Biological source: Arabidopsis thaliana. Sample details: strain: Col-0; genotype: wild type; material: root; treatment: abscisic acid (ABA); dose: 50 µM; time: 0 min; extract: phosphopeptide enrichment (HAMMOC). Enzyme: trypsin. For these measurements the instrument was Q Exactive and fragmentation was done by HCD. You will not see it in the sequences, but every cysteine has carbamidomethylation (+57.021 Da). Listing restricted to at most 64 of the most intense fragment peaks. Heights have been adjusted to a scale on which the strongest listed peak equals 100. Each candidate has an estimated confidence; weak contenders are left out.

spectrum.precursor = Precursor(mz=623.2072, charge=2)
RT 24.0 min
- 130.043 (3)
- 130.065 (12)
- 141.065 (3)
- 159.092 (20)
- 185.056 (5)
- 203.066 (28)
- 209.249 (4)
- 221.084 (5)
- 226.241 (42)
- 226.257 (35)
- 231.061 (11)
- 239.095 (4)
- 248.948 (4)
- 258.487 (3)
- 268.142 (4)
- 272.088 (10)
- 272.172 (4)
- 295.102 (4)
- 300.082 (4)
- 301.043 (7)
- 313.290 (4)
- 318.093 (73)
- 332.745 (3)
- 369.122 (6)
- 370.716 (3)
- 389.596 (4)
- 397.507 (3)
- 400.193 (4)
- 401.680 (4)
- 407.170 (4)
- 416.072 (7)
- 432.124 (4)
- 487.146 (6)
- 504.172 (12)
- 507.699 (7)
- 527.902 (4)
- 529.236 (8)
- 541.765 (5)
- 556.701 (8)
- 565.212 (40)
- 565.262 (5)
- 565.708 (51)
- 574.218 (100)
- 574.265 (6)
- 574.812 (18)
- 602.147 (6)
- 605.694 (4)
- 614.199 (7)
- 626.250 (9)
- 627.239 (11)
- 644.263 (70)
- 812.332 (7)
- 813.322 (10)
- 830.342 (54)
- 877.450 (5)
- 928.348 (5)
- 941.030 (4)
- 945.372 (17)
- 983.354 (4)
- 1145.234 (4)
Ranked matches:
#1 QRDEDWDS[Phospho]D (prob. 99%)
Modified residues: phosphorylation on S8 | Calculated mass: 1244.3983 Da | Precursor error: +1.2 ppm | Explained intensity: 57% | Backbone bonds with an ion: 5 of 8 | Residues the ladder does not order: Q1-D3, S8-D9
Ion assignments: p-H3PO4++ (574.218), y3-H3PO4 (318.093), b5 (644.263), b6 (830.342), y2-H3PO4 (203.066), imm. W (159.092), b7 (945.372), y4-H3PO4 (504.172), b5-NH3 (627.239), b6-NH3 (813.322), b5-H2O (626.250), b4 (529.236), y2 (301.043), b8-H3PO4++ (507.699), y3 (416.072), p-H2O++ (614.199), b6-H2O (812.332), y4 (602.147), b7-NH3 (928.348), b3 (400.193), b2-NH3 (268.142)